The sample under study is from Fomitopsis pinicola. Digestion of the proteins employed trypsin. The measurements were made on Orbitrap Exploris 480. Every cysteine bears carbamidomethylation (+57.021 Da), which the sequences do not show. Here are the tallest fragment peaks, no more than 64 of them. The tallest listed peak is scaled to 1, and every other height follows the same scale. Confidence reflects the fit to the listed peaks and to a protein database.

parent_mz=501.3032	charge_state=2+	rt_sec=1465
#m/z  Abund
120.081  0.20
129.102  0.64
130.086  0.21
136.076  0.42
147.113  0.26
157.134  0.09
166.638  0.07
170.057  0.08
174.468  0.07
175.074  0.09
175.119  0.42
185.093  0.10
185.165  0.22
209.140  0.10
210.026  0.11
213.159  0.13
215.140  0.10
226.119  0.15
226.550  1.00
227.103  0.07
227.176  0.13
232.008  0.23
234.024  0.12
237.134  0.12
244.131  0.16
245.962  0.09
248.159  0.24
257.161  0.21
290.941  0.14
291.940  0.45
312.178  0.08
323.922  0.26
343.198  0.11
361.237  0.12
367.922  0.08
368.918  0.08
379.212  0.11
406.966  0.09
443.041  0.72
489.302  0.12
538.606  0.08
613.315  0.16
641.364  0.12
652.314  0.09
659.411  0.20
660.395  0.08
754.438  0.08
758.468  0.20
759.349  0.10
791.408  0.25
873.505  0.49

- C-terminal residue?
  Lysine, K.

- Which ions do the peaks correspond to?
  y1-18 (129.10), y1-17 (130.09), y1 (147.11), b2-18 (226.12), b2-17 (227.10), b2 (244.13), y2 (248.16), b7-18^2 (312.18), b3 (343.20), y5 (489.30), b7 (641.36), y7 (659.41), b8 (754.44), y8 (758.47), y9 (873.51)

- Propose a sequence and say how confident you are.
  KDVGIGALTK
Confidence: high, 99%
Runners-up: nothing close

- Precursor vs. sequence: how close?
  The calculated m/z equals 501.3031; accordingly, the error equals +0.2 ppm.

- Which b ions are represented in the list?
  b2, b3, b7 and b8.

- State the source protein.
  40S ribosomal protein S19 (DAEQUDRAFT_661685, A0A165TUN6, Daedalea quercina), residues 66 to 75 (not unique: other genes encoding it, 1).